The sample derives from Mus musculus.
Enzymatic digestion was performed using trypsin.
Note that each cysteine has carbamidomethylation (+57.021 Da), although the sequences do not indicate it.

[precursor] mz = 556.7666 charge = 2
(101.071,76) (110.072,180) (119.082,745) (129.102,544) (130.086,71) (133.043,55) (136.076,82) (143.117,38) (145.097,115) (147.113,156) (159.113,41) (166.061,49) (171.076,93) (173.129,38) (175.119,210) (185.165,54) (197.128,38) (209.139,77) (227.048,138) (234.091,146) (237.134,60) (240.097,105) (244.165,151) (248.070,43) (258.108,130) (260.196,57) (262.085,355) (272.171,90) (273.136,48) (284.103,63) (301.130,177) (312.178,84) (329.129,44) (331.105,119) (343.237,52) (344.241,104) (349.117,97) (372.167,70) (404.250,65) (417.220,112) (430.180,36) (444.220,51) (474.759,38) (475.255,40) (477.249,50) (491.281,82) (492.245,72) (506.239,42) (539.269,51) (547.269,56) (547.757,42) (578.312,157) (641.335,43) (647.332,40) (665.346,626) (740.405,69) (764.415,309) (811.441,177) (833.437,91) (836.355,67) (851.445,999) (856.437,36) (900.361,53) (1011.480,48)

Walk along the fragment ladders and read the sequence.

With m/z 556.7666 and charge 2+, the precursor has a neutral mass of 1111.519 Da.

Beginning at water plus a proton (19.018), read the y ions from the C-terminus:
y1 147.113: +128.095 = K
y2 260.196: +113.083 = L/I
y4 404.250: +144.054 = possibly G + S (order not shown)
y5 491.281: +87.031 = S
y6 578.312: +87.031 = S
y7 665.346: +87.034 = S
y8 764.415: +99.069 = V
y9 851.445: +87.030 = S
y10 1011.480: +160.035 = C(+57.02)
Spacing between the final y ion and MH+: 101.05 = T

In the b series, reading runs from the N-terminus and begins at a proton (1.007):
b2 262.085: +261.078 = possibly C(+57.02) + T, or M(+15.99) + N (order not shown)
b3 349.117: +87.032 = S

That gives TCSVSSS<gap 144.054>LK; these steps do not settle the rest. Mass does not tell L from I, so L stands for either.

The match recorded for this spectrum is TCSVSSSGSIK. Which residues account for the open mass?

144.054 = GS (calculated 144.053)
Its calculated mass is 1111.518 Da, and the precursor gives 1111.519.

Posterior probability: 99%
Assigned peaks:
129.102	y1-H2O
130.086	y1-NH3
133.043	imm(C(cam))
147.113	y1
234.091	a2
248.070	internal CS
260.196	y2
262.085	b2
331.105	b3-H2O
349.117	b3
404.250	y4
417.220	y9-H2O++
491.281	y5
506.239	y10++
547.757	parent-H2O++
578.312	y6
647.332	y7-H2O
665.346	y7
764.415	y8
833.437	y9-H2O
851.445	y9
1011.480	y10